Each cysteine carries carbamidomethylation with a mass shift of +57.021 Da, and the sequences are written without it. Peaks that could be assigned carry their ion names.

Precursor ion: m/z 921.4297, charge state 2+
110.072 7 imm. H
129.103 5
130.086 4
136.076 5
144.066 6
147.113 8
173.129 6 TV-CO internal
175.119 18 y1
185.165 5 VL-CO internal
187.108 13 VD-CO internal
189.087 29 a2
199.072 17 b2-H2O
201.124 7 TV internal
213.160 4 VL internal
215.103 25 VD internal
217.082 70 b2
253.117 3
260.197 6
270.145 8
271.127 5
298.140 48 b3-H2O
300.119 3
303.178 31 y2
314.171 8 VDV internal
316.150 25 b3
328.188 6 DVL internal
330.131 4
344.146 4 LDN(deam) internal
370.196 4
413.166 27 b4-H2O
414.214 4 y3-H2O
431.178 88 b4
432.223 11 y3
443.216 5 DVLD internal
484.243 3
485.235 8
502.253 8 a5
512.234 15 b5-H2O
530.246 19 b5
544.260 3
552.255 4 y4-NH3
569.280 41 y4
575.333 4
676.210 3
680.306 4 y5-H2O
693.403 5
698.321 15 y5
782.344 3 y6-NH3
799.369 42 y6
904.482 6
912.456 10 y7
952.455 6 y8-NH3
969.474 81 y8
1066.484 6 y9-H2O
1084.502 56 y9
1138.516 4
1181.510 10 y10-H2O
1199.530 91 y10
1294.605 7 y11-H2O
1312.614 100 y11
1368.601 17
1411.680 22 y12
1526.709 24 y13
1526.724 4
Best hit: DTVDVLDN(deam)GLTEHEQR [confident]
Modified residues: deamidation on N8; Theoretical neutral mass: 1840.8439 Da; Precursor error: +0.5 ppm; Bond coverage: 14 of 15; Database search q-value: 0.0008; Stretches of unproven order: D1-T2

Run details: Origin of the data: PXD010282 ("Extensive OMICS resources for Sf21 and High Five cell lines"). The study's record names Spodoptera frugiperda and Trichoplusia ni. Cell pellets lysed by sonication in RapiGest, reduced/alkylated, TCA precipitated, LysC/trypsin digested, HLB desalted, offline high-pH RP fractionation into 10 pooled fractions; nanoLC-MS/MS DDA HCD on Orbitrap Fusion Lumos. The sample: strain: Sf21; material: cells; extract: tryptic peptides, high pH reversed-phase prefractionated; method: MaxQuant Andromeda peak list, HCD FTMS. The enzyme used for digestion was trypsin. Processing: isotope clusters collapsed and converted to charge 1; other peaks left as measured.